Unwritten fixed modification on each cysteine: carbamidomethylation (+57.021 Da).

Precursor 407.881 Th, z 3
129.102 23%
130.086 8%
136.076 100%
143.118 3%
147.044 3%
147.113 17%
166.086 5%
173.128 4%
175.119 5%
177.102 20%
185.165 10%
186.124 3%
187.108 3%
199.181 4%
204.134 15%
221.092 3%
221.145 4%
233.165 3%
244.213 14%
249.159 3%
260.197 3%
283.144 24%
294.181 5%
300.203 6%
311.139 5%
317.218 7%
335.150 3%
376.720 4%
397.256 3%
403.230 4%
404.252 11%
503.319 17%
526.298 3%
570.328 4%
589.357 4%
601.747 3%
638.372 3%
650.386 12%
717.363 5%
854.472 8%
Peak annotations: 147.113 is y(1) | 260.197 is y(2) | 397.256 is y(3) | 526.298 is y(4) | 854.472 is y(8) | 129.102 is y(1)-18 | 130.086 is y(1)-17 | 177.102 is a(2) | 221.092 is int YG | 136.076 is immonium Y
First choice: GFYGGTLEHLK
Chance of being right: 99%
Theoretical neutral mass: 1220.6190 Da
Share of listed intensity explained: 48%
Taxon: Entamoeba histolytica
Probably mixed in: YFVSIGK, 2+, precursor 407.23. Ions: 204.134 is y(2) | 311.139 is b(2) | 317.218 is y(3) | 404.252 is y(4) | 503.319 is y(5) | 650.386 is y(6)

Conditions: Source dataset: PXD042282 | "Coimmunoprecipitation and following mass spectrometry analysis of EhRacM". This sample is of Entamoeba histolytica HM-1:IMSS origin. Experimental condition: strain: HM-1:IMSS; material: trophozoites; genotype: HA-EhRacM overexpression; treatment: DSP crosslinking; medium: BIS medium; extract: anti-HA co-immunoprecipitation eluate. Digestion: trypsin. The data come from Orbitrap Fusion Lumos.